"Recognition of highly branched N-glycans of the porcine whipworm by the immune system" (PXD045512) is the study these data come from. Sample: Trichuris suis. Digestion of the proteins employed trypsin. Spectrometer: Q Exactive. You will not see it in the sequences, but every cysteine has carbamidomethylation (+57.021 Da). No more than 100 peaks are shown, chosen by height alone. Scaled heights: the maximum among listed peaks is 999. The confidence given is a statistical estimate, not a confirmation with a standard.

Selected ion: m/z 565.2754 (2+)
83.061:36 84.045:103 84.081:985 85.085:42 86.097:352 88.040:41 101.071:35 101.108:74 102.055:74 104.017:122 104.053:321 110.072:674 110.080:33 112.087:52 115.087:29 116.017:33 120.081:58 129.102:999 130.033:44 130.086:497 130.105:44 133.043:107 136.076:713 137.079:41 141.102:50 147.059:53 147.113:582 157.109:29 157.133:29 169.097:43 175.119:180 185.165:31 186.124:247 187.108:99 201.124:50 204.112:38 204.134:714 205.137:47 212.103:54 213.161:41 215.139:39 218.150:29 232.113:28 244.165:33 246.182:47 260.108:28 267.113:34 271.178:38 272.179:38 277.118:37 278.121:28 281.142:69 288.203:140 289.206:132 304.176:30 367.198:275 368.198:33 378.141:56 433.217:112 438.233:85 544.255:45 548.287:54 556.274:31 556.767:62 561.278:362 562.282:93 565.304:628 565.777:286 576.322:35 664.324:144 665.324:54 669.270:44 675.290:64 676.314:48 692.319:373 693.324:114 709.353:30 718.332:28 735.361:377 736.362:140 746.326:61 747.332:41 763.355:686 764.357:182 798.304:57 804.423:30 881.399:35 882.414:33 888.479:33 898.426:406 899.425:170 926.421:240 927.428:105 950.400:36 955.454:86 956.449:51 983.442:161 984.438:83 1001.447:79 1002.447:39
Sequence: RFEQMAYGK
ID confidence: 0.99
Modified residues: none
Formula: C50H76N14O14S
Calculated mass: 1128.5386 Da
Matched intensity: 71%
Precursor neutral mass: 1128.536 Da
Order not fixed by the main ion series: R1-F2
Marked peaks:
immonium E-H2O 84.045
immonium K-NH3 84.081
immonium K-NH3 13C 85.085
immonium Q 101.071
immonium K 101.108
immonium E 102.055
immonium M 104.053
immonium R-NH3 112.087
immonium F 120.081
y_1-H2O 129.102
y_1-NH3 130.086
y_1-H2O 13C 130.105
immonium Y 136.076
immonium Y 13C 137.079
y_1 147.113
y_2-H2O 186.124
y_2-NH3 187.108
y_2 204.134
y_2 13C 205.137
int QM-CO 232.113
int QM 260.108
int FE 277.118
b_4²⁺ 281.142
b_2 304.176
y_3 367.198
y_3 13C 368.198
b_3 433.217
y_4 438.233
b_4-NH3 544.255
parent-H2O²⁺ 556.274
parent-NH3²⁺ 556.767
b_4 561.278
b_4 13C 562.282
a_5 664.324
a_5 13C 665.324
b_5-NH3 675.290
b_5 692.319
b_5 13C 693.324
a_6 735.361
a_6 13C 736.362
b_6-NH3 746.326
b_6-NH3 13C 747.332
b_6 763.355
b_6 13C 764.357
a_7 898.426
a_7 13C 899.425
b_7 926.421
b_7 13C 927.428
b_8 983.442
b_8 13C 984.438